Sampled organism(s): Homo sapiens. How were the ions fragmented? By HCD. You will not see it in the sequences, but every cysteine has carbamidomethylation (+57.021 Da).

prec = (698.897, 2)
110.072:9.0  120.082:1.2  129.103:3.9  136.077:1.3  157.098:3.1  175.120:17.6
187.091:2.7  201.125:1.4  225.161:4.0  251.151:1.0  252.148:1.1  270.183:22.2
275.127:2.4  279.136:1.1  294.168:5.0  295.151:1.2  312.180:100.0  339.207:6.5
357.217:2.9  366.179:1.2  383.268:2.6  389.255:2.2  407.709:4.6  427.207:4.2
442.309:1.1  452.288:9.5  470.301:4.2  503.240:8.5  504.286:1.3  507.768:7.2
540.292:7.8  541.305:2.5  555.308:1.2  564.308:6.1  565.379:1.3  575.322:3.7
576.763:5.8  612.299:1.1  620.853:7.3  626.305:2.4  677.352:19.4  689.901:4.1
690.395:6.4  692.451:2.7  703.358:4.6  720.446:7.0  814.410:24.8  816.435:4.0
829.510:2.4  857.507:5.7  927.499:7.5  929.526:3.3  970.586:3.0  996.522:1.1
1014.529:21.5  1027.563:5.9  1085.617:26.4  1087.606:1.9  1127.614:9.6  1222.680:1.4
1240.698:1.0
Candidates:
1. GVILSIHHLDHR (99%)
Chemical formula: C62H101N21O16
Calculated monoisotopic mass: 1395.7735 Da
Matched intensity: 84%
Bonds covered: 10 of 11
Taxon: Homo sapiens
Residues the ladder does not order: G1-V2
Peak annotations: {"175.120": "y1", "312.180": "y2", "427.207": "y3", "540.292": "y4", "677.352": "y5", "814.410": "y6", "407.709": "y6^2+", "927.499": "y7", "1014.529": "y8", "507.768": "y8^2+", "1127.614": "y9", "564.308": "y9^2+", "1240.698": "y10", "620.853": "y10^2+", "157.098": "b2", "270.183": "b3", "383.268": "b4", "470.301": "b5", "720.446": "b7", "857.507": "b8", "970.586": "b9", "1085.617": "b10", "1222.680": "b11", "294.168": "y2-H2O", "295.151": "y2-NH3", "996.522": "y8-H2O", "555.308": "y9-H2O^2+", "452.288": "b5-H2O", "565.379": "b6-H2O", "129.103": "a2", "692.451": "a7", "829.510": "a8", "201.125": "int(LS)", "251.151": "int(IH)", "275.127": "int(HH)", "366.179": "int(HLD)", "503.240": "int(HHLD)", "110.072": "imm(H)"}